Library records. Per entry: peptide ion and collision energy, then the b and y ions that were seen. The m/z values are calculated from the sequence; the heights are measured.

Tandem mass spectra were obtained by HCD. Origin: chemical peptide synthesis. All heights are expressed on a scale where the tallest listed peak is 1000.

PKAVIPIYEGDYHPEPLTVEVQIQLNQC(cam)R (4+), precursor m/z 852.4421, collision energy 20
175.119 / 107 [y1+]
226.155 / 71 [b2+]
335.150 / 207 [y2+]
396.261 / 45 [b4+]
409.701 / 134 [y6++]
463.208 / 172 [y3+]
466.243 / 170 [y7++]
509.345 / 213 [b5+]
530.272 / 115 [y8++]
577.251 / 739 [y4+]
579.806 / 127 [y9++]
674.351 / 53 [b18+++]
690.335 / 563 [y5+]
707.374 / 56 [b19+++]
742.383 / 65 [b13++]
744.385 / 61 [y12++]
750.388 / 381 [b20+++]
780.386 / 32 [y19+++]
783.411 / 254 [b21+++]
818.394 / 925 [y6+]
826.097 / 261 [b22+++]
855.430 / 97 [b15++]
863.792 / 139 [b23+++]
906.478 / 54 [b24+++]
931.478 / 594 [y7+]
944.172 / 70 [b25+++]
960.499 / 159 [b17++]
1011.023 / 231 [b18++]
1024.873 / 60 [b27+++]
1059.536 / 346 [y8+]
1060.557 / 448 [b19++]
1125.078 / 1000 [b20++]
1158.605 / 85 [y9+]
1174.612 / 418 [b21++]
1238.642 / 616 [b22++]
1287.647 / 42 [y10+]
1295.184 / 144 [b23++]

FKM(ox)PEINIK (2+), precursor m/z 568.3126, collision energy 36
147.113 / 234 [y1+]
260.197 / 105 [y2+]
276.171 / 681 [b2+]
325.154 / 10 [b5++]
357.213 / 102 [y6++]
374.240 / 279 [y3+]
423.206 / 157 [b3+]
430.731 / 30 [y7++]
487.324 / 248 [y4+]
494.778 / 124 [y8++]
616.366 / 74 [y5+]
649.301 / 15 [b5+]
713.419 / 1000 [y6+]
762.385 / 15 [b6+]
860.455 / 282 [y7+]
876.428 / 45 [b7+]

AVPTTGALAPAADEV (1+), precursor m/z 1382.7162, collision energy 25
433.193 / 23 [y4+]
598.320 / 87 [b7+]
601.283 / 1000 [y6+]
672.320 / 425 [y7+]
711.404 / 254 [b8+]
782.441 / 873 [b9+]
785.404 / 70 [y8+]
856.441 / 24 [y9+]
879.493 / 24 [b10+]
913.463 / 51 [y10+]
950.531 / 71 [b11+]
1014.510 / 29 [y11+]
1021.568 / 106 [b12+]
1136.595 / 22 [b13+]
1212.611 / 631 [y13+]
1265.637 / 55 [b14+]

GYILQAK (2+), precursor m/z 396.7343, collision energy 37
147.113 / 382 [y1+]
218.150 / 1000 [y2+]
221.092 / 298 [b2+]
334.176 / 21 [b3+]
346.208 / 399 [y3+]
459.293 / 903 [y4+]
572.377 / 377 [y5+]

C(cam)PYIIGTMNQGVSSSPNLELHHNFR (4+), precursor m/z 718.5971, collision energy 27
175.119 / 49 [y1+]
421.154 / 40 [b3+]
436.230 / 29 [y3+]
534.238 / 98 [b4+]
573.289 / 65 [y4+]
638.831 / 268 [y10++]
647.322 / 155 [b5+]
682.347 / 132 [y11++]
704.344 / 89 [b6+]
710.348 / 223 [y5+]
725.863 / 267 [y12++]
769.379 / 1000 [y13++]
805.391 / 117 [b7+]
818.913 / 186 [y14++]
823.432 / 77 [y6+]
847.424 / 519 [y15++]
904.450 / 50 [y24+++]
911.453 / 88 [y16++]
936.432 / 164 [b8+]
952.475 / 41 [y7+]
968.475 / 68 [y17++]
1065.559 / 53 [y8+]
1235.555 / 45 [b11+]

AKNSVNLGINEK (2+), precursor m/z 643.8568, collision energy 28
147.113 / 91 [y1+]
200.139 / 518 [b2+]
276.155 / 70 [y2+]
314.182 / 154 [b3+]
390.198 / 212 [y3+]
401.214 / 64 [b4+]
443.753 / 10 [y8++]
500.283 / 123 [b5+]
503.282 / 50 [y4+]
544.291 / 20 [y10++]
560.304 / 372 [y5+]
570.804 / 20 [b11++]
608.338 / 300 [y11++]
614.326 / 171 [b6+]
673.388 / 172 [y6+]
727.410 / 92 [b7+]
784.431 / 33 [b8+]
787.431 / 475 [y7+]
886.499 / 219 [y8+]
897.515 / 89 [b9+]
973.531 / 371 [y9+]
1011.558 / 49 [b10+]
1087.574 / 1000 [y10+]
1140.601 / 65 [b11+]

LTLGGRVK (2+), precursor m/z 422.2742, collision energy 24
147.113 / 21 [y1+]
215.139 / 511 [b2+]
246.181 / 5 [y2+]
258.666 / 6 [y5++]
299.687 / 1 [b6++]
315.208 / 560 [y6++]
328.223 / 3 [b3+]
349.221 / 5 [b7++]
365.732 / 477 [y7++]
385.245 / 9 [b4+]
402.282 / 4 [y3+]
459.304 / 71 [y4+]
516.325 / 690 [y5+]
598.367 / 10 [b6+]
629.409 / 1000 [y6+]
697.436 / 16 [b7+]
730.457 / 225 [y7+]

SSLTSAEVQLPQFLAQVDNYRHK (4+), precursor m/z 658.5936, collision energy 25
147.113 / 8 [y1+]
175.071 / 34 [b2+]
288.155 / 24 [b3+]
359.193 / 12 [y5++]
389.203 / 46 [b4+]
415.223 / 4 [y10+++]
440.273 / 6 [y3+]
466.241 / 6 [y7++]
476.235 / 10 [b5+]
530.270 / 17 [y8++]
539.283 / 419 [y13+++]
547.272 / 21 [b6+]
565.789 / 28 [y9++]
576.978 / 54 [y14+++]
603.336 / 4 [y4+]
622.331 / 31 [y10++]
652.687 / 34 [y16+++]
676.315 / 87 [b7+]
695.865 / 74 [y11++]
717.379 / 16 [y5+]
719.380 / 7 [y18+++]
748.390 / 7 [y19+++]
759.894 / 40 [y12++]
775.383 / 54 [b8+]
782.073 / 12 [y20+++]
808.421 / 1000 [y13++]
819.768 / 8 [y21+++]
864.963 / 158 [y14++]
903.442 / 97 [b9+]
928.992 / 88 [y15++]
931.474 / 7 [y7+]
978.526 / 33 [y16++]
1016.526 / 22 [b10+]
1043.047 / 15 [y17++]
1078.566 / 7 [y18++]
1122.082 / 6 [y19++]
1130.570 / 9 [y9+]